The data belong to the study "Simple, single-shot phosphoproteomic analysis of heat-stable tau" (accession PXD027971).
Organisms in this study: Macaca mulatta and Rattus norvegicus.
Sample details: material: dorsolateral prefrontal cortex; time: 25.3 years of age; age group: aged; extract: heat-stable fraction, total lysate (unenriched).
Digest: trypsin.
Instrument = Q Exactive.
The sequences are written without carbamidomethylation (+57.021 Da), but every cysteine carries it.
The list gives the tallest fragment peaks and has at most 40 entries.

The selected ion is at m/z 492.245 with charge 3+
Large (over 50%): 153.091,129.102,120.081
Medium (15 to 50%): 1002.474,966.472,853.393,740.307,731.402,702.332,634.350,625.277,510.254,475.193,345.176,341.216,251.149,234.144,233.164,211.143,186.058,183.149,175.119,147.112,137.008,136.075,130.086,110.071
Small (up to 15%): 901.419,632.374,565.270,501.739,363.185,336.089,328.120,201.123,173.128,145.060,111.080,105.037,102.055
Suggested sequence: NGSLHIIDDFESK
Chance of being right: 99%
Theoretical neutral mass: 1473.7100 Da; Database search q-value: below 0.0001; Protein: WAS/WASL interacting protein family member 3 (WIPF3, A0A1D5RB54); Species: Macaca mulatta; Order taken from the database: N1-H5
Matched peaks: y1 147.11, y2 234.14, y3 363.19, y4 510.25, y5 625.28, y6 740.31, y7 853.39, y8 966.47, y1-H2O 129.10, y1-NH3 130.09, y3-H2O 345.18, Imm-E 102.06, Imm-H 110.07, Imm-F 120.08